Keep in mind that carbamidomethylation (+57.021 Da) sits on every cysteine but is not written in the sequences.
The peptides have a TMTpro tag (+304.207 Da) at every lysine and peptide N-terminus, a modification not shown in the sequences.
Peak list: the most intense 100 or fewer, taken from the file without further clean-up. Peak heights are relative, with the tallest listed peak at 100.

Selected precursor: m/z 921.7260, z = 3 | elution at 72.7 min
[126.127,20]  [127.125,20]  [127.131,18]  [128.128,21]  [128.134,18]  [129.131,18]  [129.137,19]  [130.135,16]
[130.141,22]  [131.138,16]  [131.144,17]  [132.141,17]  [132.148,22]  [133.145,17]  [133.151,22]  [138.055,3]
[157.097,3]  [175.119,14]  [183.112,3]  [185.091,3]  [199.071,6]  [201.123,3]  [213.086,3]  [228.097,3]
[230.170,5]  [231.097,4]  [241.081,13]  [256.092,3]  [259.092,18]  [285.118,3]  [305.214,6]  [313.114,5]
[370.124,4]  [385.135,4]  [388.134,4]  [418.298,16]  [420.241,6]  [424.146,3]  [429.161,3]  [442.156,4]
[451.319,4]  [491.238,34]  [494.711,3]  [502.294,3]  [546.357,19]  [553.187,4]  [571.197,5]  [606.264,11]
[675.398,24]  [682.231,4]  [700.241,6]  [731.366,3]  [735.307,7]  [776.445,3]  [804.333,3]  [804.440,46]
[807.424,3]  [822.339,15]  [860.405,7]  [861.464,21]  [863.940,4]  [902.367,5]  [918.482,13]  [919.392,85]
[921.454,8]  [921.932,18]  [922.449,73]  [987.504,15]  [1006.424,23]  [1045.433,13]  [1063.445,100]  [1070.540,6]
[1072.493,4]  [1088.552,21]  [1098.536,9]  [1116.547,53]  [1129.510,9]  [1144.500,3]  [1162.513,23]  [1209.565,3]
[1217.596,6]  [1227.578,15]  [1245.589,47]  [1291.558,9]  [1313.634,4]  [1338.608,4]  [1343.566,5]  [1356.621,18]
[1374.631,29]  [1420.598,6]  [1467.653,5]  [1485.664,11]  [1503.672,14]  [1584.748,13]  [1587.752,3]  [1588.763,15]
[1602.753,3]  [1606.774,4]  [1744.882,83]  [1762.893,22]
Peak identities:
1063.45 → y10
919.39 → y8
1116.55 → b8-H3PO4
1245.59 → b9-H3PO4
804.44 → b4
491.24 → y4
1374.63 → b10-H3PO4
675.40 → b3
1162.51 → y11
1006.42 → y9
132.15 → reporter ion
133.15 → reporter ion
130.14 → reporter ion
128.13 → reporter ion
861.46 → b5
126.13 → reporter ion
127.13 → reporter ion
546.36 → b2
129.14 → reporter ion
128.13 → reporter ion
127.13 → reporter ion
259.09 → int EE
129.13 → reporter ion
133.15 → reporter ion
132.14 → reporter ion
131.14 → reporter ion
131.14 → reporter ion
130.14 → reporter ion
418.30 → b1
987.50 → b7-H3PO4
822.34 → y7
175.12 → y1
1503.67 → b11-H3PO4
241.08 → int EE-H2O
1045.43 → y10-H2O
918.48 → b6
606.26 → y5
1291.56 → y12
735.31 → y6
305.21 → cleaved tag
1420.60 → y13
902.37 → y8-NH3
1343.57 → b9
370.12 → int EEE-H2O
388.13 → int EEE
231.10 → int EE-CO
157.10 → int VG
185.09 → int SP
1144.50 → y11-H2O
776.45 → a4
494.71 → y9-H2O++
1602.75 → b12-H3PO4
804.33 → y7-H2O
429.16 → int PSED
Candidate: LQEEGGS[+79.9663]EEEEVGSPSEDGMQR, probability 99%
Matched intensity: 69%
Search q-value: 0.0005
Precursor neutral mass: 2762.156 Da
Order not shown by the fragments: S7-E9, G19-Q21

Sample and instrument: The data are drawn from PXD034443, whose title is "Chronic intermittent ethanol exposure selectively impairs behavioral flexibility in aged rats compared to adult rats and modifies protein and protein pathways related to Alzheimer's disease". Origin (species): Rattus norvegicus. The sample: material: hippocampus; time: aged (70 weeks old at start); extract: phosphopeptide enrichment; tmt mix: ethanol gavage and water gavage rats; fraction: 11. Proteolysis: trypsin. These spectra were measured on Q Exactive HF.